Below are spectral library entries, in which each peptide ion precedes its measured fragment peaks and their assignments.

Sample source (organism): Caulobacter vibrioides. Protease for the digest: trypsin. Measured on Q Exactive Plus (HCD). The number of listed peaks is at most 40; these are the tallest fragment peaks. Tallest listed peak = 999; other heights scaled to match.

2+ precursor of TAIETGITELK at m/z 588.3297
84.082 29 "immonium K-17"
86.097 999 "immonium L/I"
101.071 68
110.072 26
120.081 38
127.087 66
129.102 66 "y1-18"
130.086 37 "y1-17"
136.075 59
145.097 466 "a2"
147.112 133 "y1"
157.133 33 "AI-28 internal"
169.097 34
173.092 517 "b2"
175.119 38
185.128 25 "AI internal"
197.128 31 "IT-18 internal"
215.139 176 "IT internal"
228.751 28
229.118 25
231.097 24 "ET internal"
243.134 141 "IE internal"
244.129 152
256.129 63
260.196 94 "y2"
268.164 26 "b3-18"
272.162 26 "TGI internal"
286.175 75 "b3"
333.190 25
342.202 37
401.199 25 "IETG internal"
420.226 24
484.242 26
490.286 80 "y4"
660.391 155 "y6"
761.438 294 "y7"
872.472 71 "y8-18"
890.478 268 "y8"
1003.564 131 "y9"
1004.549 57
Estimated confidence: confident

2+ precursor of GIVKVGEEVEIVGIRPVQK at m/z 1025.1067
143.118 132 "a2"
171.113 197 "b2"
183.150 59
225.160 100
228.171 525 "VK internal"
270.181 274 "b3"
398.276 128 "b4"
414.236 46 "KVGE internal"
469.349 105 "a5"
471.293 132 "y4"
479.335 195 "b5-18"
497.344 604 "b5"
543.281 47
554.365 107 "b6"
627.394 169 "y5"
642.348 66
683.410 72 "b7"
797.498 381 "y7"
812.459 64 "b8"
826.976 60
890.520 278 "y16^2"
896.567 222 "y8"
911.530 65
940.056 147 "y17^2"
961.060 74
1009.651 151 "y9"
1016.109 56 "precursor-18^2"
1016.608 107 "precursor-18^2 M+1"
1040.560 68 "b10"
1138.696 277 "y10"
1153.647 102 "b11"
1237.764 242 "y11"
1252.717 85 "b12"
1366.805 179 "y12"
1424.767 93
1495.850 133 "y13"
1535.870 53
1552.868 999 "y14"
1651.938 503 "y15"
1780.031 109 "y16"
Estimated confidence: confident

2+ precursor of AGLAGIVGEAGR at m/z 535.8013
84.045 36 "immonium E-18"
86.097 999 "immonium L/I"
88.040 32
101.071 42 "a2"
106.050 41
120.081 93
129.102 34
136.076 32
167.055 104
171.113 41 "GL internal"
175.119 54 "y1"
183.149 21
197.128 64
214.154 31 "a3"
234.124 133
239.095 50
242.150 289 "b3"
257.124 35
268.165 20
285.192 50 "a4"
299.062 344
299.171 35 "GLAG internal"
303.177 82 "y3"
313.187 20 "b4"
342.214 82 "a5"
344.975 37
359.028 56
370.208 74 "b5"
381.249 39
415.036 128
436.257 49
455.299 46
489.241 229 "y5"
588.309 347 "y6"
590.304 46
701.395 82 "y7"
758.416 343 "y8"
829.451 174 "y9"
834.386 20
851.416 62
Estimated confidence: confident

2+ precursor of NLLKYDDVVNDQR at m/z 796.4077
129.102 787
175.119 91 "y1"
200.139 775 "a2"
226.119 49
228.134 766 "b2"
228.701 51
242.186 235 "LK internal"
303.177 838 "y2"
341.218 486 "b3"
343.156 149
371.150 65
408.115 47
532.248 65 "y4"
626.302 273 "y10^2"
631.316 93 "y5"
682.840 98 "y11^2"
730.383 279 "y6"
778.261 157
845.414 209 "y7"
960.433 446 "y8"
1123.498 999 "y9"
1251.605 481 "y10"
1364.680 197 "y11"
Estimated confidence: confident

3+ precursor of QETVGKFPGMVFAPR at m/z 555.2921
120.081 562 "immonium F"
129.102 665
136.075 162
147.112 153
155.082 228 "PG internal"
157.133 248
173.128 795 "TV-28 internal"
175.119 179 "y1"
185.128 220
186.123 423 "GK internal"
195.076 166
201.123 177 "TV internal"
212.103 200
213.087 91
230.113 149 "a2"
240.097 210 "b2-18"
241.082 90 "b2-17"
255.144 250 "y2-17"
272.170 119 "y2"
276.155 78
286.122 148 "PGM internal"
333.191 95 "GKF internal"
342.129 81 "b3-17"
343.208 300 "y3"
437.733 308 "y8^2"
454.239 149
480.245 224
490.277 982 "y4"
491.273 187
549.285 83 "precursor-18^3"
589.344 482 "y5"
650.354 286
720.387 80 "y6"
754.390 180
773.387 90 "b7-17"
777.409 321 "y7"
797.423 284
874.461 999 "y8"
908.433 359
1021.525 234 "y9"
Estimated confidence: confident